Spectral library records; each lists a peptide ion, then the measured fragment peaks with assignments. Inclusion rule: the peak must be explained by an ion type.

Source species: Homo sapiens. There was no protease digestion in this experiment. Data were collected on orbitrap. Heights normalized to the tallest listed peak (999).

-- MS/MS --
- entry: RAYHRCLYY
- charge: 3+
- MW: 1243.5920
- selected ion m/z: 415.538
mass/charge  INTENSITY    ion
--------------------------------------
136.0760     787          immonium Y
182.0816     135          y1
528.2686     69           b4
667.3434     115          b5-NH3
684.3699     211          b5
759.3836     389          a6
770.3569     153          b6-NH3
787.3787     447          b6
872.4684     999          a7
883.4374     51           b7-NH3
900.4641     179          b7
1035.5317    561          a8
1063.5281    45           b8
Reliability: 0.99

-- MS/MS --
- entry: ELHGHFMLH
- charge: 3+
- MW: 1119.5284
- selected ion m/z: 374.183
mass/charge  INTENSITY    ion
--------------------------------------
120.0811     557          immonium F
156.0772     999          y1
215.1396     210          a2
251.1510     97           y2-H2O
269.1615     182          y2
342.1569     121          int. GHF
362.1834     99           b3-H2O
400.2023     103          y3
473.1970     73           int. GHFM
479.2166     78           int. HGHF
547.2714     116          y4
556.2637     197          b5-H2O
684.3301     74           y5
741.3514     122          y6
878.4121     79           y7
Reliability: 0.99

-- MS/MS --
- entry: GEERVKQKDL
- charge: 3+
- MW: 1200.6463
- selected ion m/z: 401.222
mass/charge  INTENSITY    ion
--------------------------------------
132.1024     360          y1
159.0770     999          a2
187.0719     357          b2
375.2250     179          y3
472.2163     394          b4
513.3174     506          int. ERVK
699.3801     502          b6
809.4301     331          b7-H2O
827.4388     308          b7
886.5514     176          y7
1015.5934    596          y8
1126.6255    193          y9-H2O
Reliability: 0.99

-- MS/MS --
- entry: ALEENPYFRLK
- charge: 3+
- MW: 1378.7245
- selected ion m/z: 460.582
mass/charge  INTENSITY    ion
--------------------------------------
120.0812     189          immonium F
129.1027     291          y1-H2O
130.0867     40           y1-NH3
136.0762     193          immonium Y
147.1131     49           y1
157.1341     457          a2
185.1290     113          b2
215.1398     68           int. LE-CO
231.0985     106          int. EE-CO
241.0829     88           int. EE-H2O
243.1349     53           int. LE
259.0933     78           int. EE
260.1977     35           y2
416.2993     51           y3
546.3397     43           y4-NH3
563.3682     241          y4
564.2931     43           int. PYFR
726.4318     253          y5
806.4619     87           y6-NH3
823.4848     999          y6
920.5030     54           y7-NH3
937.5281     209          y7
1066.5729    63           y8
1177.6086    51           y9-H2O
Reliability: 0.99